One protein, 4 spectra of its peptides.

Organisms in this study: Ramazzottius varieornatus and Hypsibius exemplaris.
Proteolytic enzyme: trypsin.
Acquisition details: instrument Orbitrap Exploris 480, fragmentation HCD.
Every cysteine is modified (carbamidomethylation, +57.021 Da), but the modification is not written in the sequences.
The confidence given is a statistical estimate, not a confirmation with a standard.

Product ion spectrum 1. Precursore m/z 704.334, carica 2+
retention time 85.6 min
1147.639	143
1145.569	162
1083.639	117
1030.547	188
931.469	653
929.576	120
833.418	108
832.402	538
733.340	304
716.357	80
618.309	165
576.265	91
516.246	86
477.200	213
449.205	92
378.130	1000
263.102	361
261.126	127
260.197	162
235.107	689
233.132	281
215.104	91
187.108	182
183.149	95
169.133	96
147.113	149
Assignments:
147.113,y1
260.197,y2
618.309,y5
733.340,y6
832.402,y7
931.469,y8
1030.547,y9
1145.569,y10
263.102,b2
378.130,b3
477.200,b4
576.265,b5
235.107,a2
449.205,a4
187.108,DV-CO internal
215.104,DV internal
Top hit: DFDVVVDNDEIK (0.99)

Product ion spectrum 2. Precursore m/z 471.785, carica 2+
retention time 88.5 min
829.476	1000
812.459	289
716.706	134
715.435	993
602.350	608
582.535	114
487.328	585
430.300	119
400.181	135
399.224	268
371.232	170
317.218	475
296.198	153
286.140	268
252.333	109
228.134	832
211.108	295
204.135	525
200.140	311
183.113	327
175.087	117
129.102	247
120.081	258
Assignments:
204.135,y2
317.218,y3
430.300,y4
487.328,y5
602.350,y6
715.435,y7
829.476,y8
228.134,b2
129.102,y1-H2O
211.108,b2-NH3
200.140,a2
286.140,LDG internal
399.224,LDGL internal
400.181,NLDG internal
Top hit: INLDGLLGK (0.99)

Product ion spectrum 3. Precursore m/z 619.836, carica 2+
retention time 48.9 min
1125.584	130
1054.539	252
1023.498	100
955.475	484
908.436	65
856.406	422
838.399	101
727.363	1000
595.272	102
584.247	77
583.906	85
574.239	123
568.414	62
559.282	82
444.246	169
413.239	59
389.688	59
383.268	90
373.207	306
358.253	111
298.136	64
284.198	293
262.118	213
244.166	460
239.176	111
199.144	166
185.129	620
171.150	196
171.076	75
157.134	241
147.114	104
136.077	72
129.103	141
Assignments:
147.114,y1
373.207,y3
444.246,y4
559.282,y5
727.363,y7
856.406,y8
955.475,y9
1054.539,y10
1125.584,y11
185.129,b2
284.198,b3
383.268,b4
129.103,y1-H2O
838.399,y8-H2O
157.134,a2
171.150,VV-CO internal
199.144,VV internal
Top hit: IAVVEPADAPEK (0.99)

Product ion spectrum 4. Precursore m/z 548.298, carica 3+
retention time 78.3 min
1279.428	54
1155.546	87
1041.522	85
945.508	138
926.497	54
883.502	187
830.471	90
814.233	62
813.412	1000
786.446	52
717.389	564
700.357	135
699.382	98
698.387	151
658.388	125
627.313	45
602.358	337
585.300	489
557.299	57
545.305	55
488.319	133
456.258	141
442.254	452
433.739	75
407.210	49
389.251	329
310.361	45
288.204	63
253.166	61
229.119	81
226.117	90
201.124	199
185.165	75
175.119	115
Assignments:
175.119,y1
288.204,y2
389.251,y3
488.319,y4
602.358,y5
717.389,y6
830.471,y7
945.508,y8
456.258,b4
585.300,b5
698.387,b6
813.412,b7
407.210,b7++
926.497,b8
1041.522,b9
699.382,y6-H2O
700.357,y6-NH3
253.166,b2-NH3
201.124,VT internal
229.119,ID internal
Top hit: LRADEIDIDNVTLR (0.99)

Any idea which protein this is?
Titin (RvY_00244, A0A1D1UFR1, Ramazzottius varieornatus).